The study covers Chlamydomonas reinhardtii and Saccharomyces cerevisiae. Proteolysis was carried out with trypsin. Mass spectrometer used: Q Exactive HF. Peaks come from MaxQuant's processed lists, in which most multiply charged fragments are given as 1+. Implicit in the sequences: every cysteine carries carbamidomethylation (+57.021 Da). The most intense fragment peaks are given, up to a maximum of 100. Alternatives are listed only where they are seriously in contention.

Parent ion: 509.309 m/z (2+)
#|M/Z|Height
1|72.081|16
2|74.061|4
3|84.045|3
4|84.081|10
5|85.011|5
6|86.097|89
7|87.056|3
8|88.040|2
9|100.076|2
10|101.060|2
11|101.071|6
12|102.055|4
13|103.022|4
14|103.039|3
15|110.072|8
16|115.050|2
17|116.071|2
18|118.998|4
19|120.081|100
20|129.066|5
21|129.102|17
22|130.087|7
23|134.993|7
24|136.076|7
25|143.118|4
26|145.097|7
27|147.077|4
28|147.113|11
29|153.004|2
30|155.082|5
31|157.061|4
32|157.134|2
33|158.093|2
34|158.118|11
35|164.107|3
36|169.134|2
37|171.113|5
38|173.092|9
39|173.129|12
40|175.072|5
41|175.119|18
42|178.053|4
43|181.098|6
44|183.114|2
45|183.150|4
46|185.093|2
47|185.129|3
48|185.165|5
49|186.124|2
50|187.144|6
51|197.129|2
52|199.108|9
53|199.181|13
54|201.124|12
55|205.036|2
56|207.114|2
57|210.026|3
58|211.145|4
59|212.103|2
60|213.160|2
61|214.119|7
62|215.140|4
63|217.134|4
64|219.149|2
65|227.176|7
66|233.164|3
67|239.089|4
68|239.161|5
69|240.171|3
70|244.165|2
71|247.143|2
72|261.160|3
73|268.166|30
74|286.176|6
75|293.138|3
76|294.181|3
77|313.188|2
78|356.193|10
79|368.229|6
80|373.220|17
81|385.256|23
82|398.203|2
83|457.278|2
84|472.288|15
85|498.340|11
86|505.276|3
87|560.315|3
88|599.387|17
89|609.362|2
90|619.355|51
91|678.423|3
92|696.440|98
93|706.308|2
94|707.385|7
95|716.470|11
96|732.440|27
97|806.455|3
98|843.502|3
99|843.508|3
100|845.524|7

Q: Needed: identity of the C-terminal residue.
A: It is arginine (R).

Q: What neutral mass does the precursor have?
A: 1016.603 Da. Working: subtract the proton mass 1.00728 from the m/z, then multiply by 2.

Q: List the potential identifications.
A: {"ATILFVPTR": "confident, 99%"}

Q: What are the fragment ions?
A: imm(F) (120.081) | imm(L/I) (86.097) | y5 (619.355) | b3-H2O (268.166) | y6 (732.440) | y1 (175.119) | y3 (373.220) | imm(V) (72.081) | y4 (472.288) | internal IL-CO (199.181) | y3-NH3 (356.193) | b2 (173.092) | internal PT (199.108) | y7 (845.524) | internal IL (227.176) | a2 (145.097) | internal TI-CO (187.144) | b3 (286.176) | internal PT-H2O (181.098) | internal PT-CO (171.113) | b2-H2O (155.082) | imm(T) (74.061) | internal TI (215.140) | internal LF (261.160) | b8 (843.502) | internal LF-CO (233.164) | internal VP (197.129) | y1-NH3 (158.093) | internal VP-CO (169.134) | internal FV (247.143) | internal FV-CO (219.149) | internal LFVP (457.278)

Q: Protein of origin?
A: ATP-dependent RNA helicase DBP10 (DBP10, Q12389, Saccharomyces cerevisiae), residues 434 to 442.